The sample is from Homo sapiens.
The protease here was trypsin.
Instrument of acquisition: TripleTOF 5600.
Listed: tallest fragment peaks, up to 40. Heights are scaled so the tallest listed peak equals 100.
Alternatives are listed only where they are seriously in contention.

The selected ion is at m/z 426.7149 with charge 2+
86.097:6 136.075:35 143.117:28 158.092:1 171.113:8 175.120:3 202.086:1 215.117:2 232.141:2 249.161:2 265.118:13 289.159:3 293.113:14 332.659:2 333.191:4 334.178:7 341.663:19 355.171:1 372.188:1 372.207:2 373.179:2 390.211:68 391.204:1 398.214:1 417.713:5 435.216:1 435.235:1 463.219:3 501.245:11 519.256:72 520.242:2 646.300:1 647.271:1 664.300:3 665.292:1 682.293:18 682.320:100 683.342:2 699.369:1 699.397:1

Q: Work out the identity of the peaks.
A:
* 682.320 = y6
* 519.256 = y5
* 390.211 = y4
* 136.075 = imm Y
* 143.117 = a2
* 341.663 = y6(2+)
* 293.113 = int YE
* 265.118 = int YE-CO
* 501.245 = y5-H2O
* 171.113 = b2
* 334.178 = b3
* 86.097 = imm L/I
* 417.713 = precursor-H2O(2+)
* 333.191 = y3
* 463.219 = b4
* 175.120 = y1
* 215.117 = y2-NH3
* 232.141 = y2
* 332.659 = y6-H2O(2+)
* 520.242 = b5
* 665.292 = y6-NH3
* 158.092 = y1-NH3

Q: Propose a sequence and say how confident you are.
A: GLYEGTGR
Probability: 99%

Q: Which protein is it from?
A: DNA (cytosine-5)-methyltransferase 3A (DNMT3A, Q9Y6K1), residues 722 to 729 (shared; other genes: 1).

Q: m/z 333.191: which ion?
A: For m/z 333.191, the assignment is y3: the last 3 residues (TGR), charge 1+.

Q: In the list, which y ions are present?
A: y1, y2, y3, y4, y5 and y6.